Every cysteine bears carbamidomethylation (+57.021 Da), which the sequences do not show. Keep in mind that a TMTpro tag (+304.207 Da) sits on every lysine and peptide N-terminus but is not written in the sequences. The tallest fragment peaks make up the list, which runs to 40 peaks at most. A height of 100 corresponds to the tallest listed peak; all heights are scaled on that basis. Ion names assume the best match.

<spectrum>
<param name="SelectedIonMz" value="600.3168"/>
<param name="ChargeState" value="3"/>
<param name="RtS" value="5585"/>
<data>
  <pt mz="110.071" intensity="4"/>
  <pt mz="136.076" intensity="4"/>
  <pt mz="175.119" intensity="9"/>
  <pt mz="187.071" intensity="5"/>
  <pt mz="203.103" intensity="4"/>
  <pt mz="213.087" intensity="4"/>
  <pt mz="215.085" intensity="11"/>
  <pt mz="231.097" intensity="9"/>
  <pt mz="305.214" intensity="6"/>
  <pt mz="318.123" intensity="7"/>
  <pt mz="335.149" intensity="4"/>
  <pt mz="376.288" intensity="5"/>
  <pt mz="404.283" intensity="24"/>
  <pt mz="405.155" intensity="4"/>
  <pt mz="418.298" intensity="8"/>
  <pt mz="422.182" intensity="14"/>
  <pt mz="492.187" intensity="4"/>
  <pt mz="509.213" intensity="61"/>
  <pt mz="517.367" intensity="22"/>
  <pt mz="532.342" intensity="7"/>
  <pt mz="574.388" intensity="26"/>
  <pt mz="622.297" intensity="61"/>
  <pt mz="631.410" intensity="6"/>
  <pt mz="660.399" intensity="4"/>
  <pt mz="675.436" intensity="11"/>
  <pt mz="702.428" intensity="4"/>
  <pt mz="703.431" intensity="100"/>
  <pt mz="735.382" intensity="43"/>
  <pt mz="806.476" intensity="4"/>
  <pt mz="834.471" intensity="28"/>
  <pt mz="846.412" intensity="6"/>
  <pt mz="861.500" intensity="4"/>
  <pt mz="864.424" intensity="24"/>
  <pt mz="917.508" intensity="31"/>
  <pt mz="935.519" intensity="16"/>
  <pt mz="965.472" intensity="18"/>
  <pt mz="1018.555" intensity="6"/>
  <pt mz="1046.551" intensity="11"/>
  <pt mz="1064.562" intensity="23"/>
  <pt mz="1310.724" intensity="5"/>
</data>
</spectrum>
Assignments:
175.119 → y(1)+
187.071 → int(GE)
203.103 → int(TE-CO)
213.087 → int(TE-H2O)
231.097 → int(TE)
305.214 → tag ion
318.123 → y(2)-NH3+
335.149 → y(2)+
376.288 → a(1)+
404.283 → b(1)+
405.155 → y(3)-NH3+
422.182 → y(3)+
492.187 → y(4)-NH3+
509.213 → y(4)+
517.367 → b(2)+
574.388 → b(3)+
622.297 → y(5)+
675.436 → a(4)+
703.431 → b(4)+
735.382 → y(6)+
806.476 → a(5)+
834.471 → b(5)+
846.412 → y(7)-H2O+
864.424 → y(7)+
917.508 → b(6)-H2O+
935.519 → b(6)+
965.472 → y(8)+
1046.551 → b(7)-H2O+
1064.562 → b(7)+
Proposed sequence: VLGEMTELLSSCR
Confidence: 0.99
Modifications: only the fixed ones
Formula: C69[13C]7H132N18[15N]2O25S2
Share of listed intensity explained: 90%
From protein: RAS guanyl-releasing protein 1 (Rasgrp1, Q9R1K8)
Residues: 323-335
Neutral mass: 1797.929 Da

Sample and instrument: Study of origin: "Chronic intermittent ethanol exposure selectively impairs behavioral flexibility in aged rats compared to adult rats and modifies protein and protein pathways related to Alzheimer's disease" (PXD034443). The biological source of the sample is Rattus norvegicus. Conditions of this sample: material: hippocampus; time: aged (70 weeks old at start); tmt mix: ethanol gavage and water gavage rats; fraction: 9. Proteins were digested with trypsin. What were the spectra measured on? Q Exactive HF.